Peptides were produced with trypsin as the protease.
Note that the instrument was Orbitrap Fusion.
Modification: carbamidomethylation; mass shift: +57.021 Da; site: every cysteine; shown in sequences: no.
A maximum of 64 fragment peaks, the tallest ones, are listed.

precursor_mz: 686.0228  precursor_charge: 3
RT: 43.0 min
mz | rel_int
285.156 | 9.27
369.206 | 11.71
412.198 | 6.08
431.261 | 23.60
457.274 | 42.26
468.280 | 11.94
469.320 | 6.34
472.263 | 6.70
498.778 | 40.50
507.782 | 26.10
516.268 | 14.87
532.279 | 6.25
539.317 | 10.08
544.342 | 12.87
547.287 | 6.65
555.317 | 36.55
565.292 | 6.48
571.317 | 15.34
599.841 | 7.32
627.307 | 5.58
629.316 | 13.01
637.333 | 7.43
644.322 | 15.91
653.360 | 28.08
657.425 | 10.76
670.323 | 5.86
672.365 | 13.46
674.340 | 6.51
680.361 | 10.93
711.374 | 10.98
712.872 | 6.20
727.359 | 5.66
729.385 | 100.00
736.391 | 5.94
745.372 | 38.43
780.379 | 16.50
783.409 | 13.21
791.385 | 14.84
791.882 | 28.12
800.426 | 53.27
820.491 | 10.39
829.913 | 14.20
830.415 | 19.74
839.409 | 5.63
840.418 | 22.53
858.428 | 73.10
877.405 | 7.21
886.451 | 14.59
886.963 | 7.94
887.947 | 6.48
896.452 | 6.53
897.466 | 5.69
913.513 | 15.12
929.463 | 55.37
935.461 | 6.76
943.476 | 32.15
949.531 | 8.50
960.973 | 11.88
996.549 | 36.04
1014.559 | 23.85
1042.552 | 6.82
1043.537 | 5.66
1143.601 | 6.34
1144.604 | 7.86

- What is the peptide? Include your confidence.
  GINLVTHLFNAMTQFGHR
ID confidence: almost certain

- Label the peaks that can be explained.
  {"b3": 285.156, "y3": 369.206, "y4": 516.268, "b10(2+)": 555.317, "y5-NH3": 627.307, "y16(3+)": 629.316, "y5": 644.322, "y6-H2O": 727.359, "y6": 745.372, "y13(2+)": 780.379, "y14(2+)": 829.913, "y14(2+) isotope": 830.415, "y15(2+)": 886.451, "y16(2+)": 943.476}
Probably mixed in: APVTVANFITLAEGTNPNVK (3+, m/z 686.04): y4 457.274, b5 468.280, b6 539.317, y5 571.317, b7 653.360, y6 672.365, y7 729.385, b8 800.426, y8 858.428, b9 913.513, y9 929.463, b10 1014.559, y10 1042.552, y11 1143.601